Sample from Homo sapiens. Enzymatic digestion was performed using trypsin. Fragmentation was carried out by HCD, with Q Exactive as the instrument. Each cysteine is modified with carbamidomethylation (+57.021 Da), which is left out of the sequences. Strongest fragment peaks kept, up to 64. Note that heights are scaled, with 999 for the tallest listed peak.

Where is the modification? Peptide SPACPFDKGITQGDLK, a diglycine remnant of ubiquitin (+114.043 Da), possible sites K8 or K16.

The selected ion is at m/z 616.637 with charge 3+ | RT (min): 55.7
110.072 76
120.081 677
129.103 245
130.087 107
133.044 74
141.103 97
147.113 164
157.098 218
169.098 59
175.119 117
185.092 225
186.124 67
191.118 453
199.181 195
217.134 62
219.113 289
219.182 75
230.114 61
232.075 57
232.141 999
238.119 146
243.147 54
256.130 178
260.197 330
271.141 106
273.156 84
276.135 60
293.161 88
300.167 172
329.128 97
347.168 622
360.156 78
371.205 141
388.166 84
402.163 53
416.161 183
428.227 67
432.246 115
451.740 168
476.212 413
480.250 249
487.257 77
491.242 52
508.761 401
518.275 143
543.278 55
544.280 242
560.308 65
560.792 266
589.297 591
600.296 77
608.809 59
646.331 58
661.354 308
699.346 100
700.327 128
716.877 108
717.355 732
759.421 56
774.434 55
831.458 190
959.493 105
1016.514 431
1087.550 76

The ion evidence from y2 at 260.197, y6 at 661.354 and y8 at 831.458 matches a modified K8 and not a modification on K16. It sits on K8: SPACPFDK(+114.04)GITQGDLK.

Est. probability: 99%
What each peak is: 120.08 is imm. F, 129.10 is y1-H2O, 130.09 is y1-NH3, 133.04 is imm. C(cam), 147.11 is y1, 157.10 is a2, 185.09 is b2, 238.12 is b3-H2O, 256.13 is b3, 260.20 is y2, 329.13 is internal-PAC, 360.16 is internal-PFD, 388.17 is a4, 402.16 is internal-TQGD, 416.16 is b4, 432.25 is y4, 543.28 is y5-NH3, 560.31 is y5, 661.35 is y6, 700.33 is b12-NH3 2+, 716.88 is y12 2+, 774.43 is y7, 831.46 is y8